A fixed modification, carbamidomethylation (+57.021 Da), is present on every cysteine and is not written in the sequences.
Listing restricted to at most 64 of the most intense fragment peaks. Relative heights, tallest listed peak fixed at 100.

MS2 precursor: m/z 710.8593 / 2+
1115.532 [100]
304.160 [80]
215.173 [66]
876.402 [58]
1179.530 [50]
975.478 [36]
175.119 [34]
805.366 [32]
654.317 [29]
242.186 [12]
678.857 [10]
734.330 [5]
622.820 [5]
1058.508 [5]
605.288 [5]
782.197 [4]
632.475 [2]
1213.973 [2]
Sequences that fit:
1. IKGM[Oxidation]VAAEVSDER | firm, 99%
Chemical formula: C58H101N17O22S
Monoisotopic mass: 1419.7028 Da
Error: +0.9 ppm
Intensity explained: 85%
Backbone bonds with an ion: 9 of 12
Matched peaks: y11-CH4SO 1115.532, y2 304.160, y8 876.402, y11 1179.530, y9 975.478, y1 175.119, y7 805.366, y12++ 654.317, b2 242.186, prec-CH4SO++ 678.857, y6 734.330, y10-CH4SO 1058.508, y5 605.288

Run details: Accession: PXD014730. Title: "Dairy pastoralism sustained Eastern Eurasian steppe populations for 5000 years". Conditions of this sample: organism: Homo sapiens (ancient); material: dental calculus; extract: demineralized, SP3 protein extraction. The digestion used trypsin. Acquisition instrument: Q Exactive.